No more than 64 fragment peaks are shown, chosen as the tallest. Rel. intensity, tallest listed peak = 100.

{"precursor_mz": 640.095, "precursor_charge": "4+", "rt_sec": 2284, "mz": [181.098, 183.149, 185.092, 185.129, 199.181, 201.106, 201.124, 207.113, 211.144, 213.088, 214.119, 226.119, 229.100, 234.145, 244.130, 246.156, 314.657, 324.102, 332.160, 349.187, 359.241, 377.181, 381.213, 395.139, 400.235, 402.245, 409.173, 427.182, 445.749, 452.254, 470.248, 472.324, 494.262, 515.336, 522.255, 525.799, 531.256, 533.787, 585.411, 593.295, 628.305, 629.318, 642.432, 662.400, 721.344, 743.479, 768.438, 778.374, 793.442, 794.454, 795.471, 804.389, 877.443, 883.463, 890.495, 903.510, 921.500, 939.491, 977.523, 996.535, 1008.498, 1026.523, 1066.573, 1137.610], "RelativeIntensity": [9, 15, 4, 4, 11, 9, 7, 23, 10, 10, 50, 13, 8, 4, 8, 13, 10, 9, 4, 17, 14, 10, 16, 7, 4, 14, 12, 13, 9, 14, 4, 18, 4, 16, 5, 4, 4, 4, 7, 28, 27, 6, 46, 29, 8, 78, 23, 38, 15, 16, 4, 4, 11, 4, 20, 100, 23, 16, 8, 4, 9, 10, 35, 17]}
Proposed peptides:
1. KVPHTM[Oxidation]LNLKEPLYVGGAPDFSK (90%)
Share of listed intensity explained: 14%; Protein: Agrin (Agrn, A2ASQ1); Residues the ladder does not order: K1-L9, K10-Y14, G17-A18, P19-D20, S22-K23
Fragment assignments:
  211.144 b2-17
  234.145 y2
  381.213 y3
  525.799 b9(2+)
  593.295 y5
  721.344 y7
  778.374 y8
  877.443 y9
  890.495 b15(2+)

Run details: The sample comes from Mus musculus. Conditions of this sample: strain: GAN-KP gastric cancer cells; material: extracellular vesicles from conditioned medium. Digested with trypsin. Spectra from Q Exactive.